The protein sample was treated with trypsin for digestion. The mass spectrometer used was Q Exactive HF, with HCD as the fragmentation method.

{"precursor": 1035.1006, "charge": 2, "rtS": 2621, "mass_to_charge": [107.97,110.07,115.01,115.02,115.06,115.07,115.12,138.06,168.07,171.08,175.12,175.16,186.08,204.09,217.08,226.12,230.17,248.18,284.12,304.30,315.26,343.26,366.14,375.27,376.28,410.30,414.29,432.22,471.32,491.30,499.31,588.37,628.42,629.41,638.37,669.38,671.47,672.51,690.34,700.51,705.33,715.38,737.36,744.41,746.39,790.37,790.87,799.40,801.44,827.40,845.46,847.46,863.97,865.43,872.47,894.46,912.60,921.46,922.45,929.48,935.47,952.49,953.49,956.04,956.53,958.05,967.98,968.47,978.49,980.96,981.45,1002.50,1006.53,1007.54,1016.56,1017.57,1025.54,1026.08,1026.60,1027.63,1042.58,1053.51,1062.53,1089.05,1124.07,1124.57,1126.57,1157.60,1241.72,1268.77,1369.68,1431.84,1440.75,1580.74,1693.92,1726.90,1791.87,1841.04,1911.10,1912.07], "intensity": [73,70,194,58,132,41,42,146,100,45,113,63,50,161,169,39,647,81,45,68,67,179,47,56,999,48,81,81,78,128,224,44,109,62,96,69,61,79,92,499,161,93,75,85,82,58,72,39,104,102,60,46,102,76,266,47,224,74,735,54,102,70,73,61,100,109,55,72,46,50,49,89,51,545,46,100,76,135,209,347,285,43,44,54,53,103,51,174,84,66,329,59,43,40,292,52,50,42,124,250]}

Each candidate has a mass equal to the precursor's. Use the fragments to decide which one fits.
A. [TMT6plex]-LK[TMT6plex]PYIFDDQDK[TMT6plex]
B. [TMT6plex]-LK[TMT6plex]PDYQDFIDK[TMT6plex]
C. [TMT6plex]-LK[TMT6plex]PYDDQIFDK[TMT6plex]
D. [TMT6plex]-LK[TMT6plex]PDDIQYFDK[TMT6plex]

Answer D: [TMT6plex]-LK[TMT6plex]PDDIQYFDK[TMT6plex].

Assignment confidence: near certain
Interpreted peaks: {"230.17": "cleaved tag", "315.26": "a1", "343.26": "b1", "376.28": "y1", "491.30": "y2", "638.37": "y3", "672.51": "a2", "700.51": "b2", "801.44": "y4", "847.46": "b10²⁺", "863.97": "y10²⁺", "912.60": "b4", "1027.63": "b5", "1042.58": "y6", "1157.60": "y7", "1268.77": "b7", "1369.68": "y9", "1431.84": "b8", "1693.92": "b10"}